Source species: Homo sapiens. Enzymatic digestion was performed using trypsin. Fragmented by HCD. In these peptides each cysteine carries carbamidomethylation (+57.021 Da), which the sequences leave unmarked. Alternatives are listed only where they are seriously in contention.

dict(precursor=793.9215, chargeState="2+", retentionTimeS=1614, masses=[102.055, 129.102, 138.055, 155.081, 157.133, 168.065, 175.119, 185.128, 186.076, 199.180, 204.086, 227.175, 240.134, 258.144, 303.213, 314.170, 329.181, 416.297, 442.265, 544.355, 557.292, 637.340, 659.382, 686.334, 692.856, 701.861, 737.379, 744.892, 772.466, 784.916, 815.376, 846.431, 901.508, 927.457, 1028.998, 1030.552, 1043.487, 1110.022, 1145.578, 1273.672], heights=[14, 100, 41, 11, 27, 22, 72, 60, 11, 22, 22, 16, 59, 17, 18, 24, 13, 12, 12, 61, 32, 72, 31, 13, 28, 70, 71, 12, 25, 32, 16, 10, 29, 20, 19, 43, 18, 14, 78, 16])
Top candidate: IAEKDEELDQLKR
Certainty: 0.50
Other contenders: IAEKDEEIDQLKR (prob. 0.50)
The sequence fits with Ile and with Leu.
Fragment ions (top candidate): [(175.119, "y1"), (303.213, "y2"), (416.297, "y3"), (544.355, "y4"), (659.382, "y5"), (772.466, "y6"), (901.508, "y7"), (1030.552, "y8"), (1145.578, "y9"), (1273.672, "y10"), (637.340, "y10++"), (701.861, "y11++"), (737.379, "y12++"), (185.128, "b2"), (314.170, "b3"), (442.265, "b4"), (557.292, "b5"), (686.334, "b6"), (815.376, "b7"), (1043.487, "b9"), (692.856, "y11-H2O++"), (157.133, "a2"), (784.916, "precursor-H2O++"), (240.134, "int. EK-H2O"), (258.144, "int. EK"), (329.181, "int. AEK"), (102.055, "imm E")]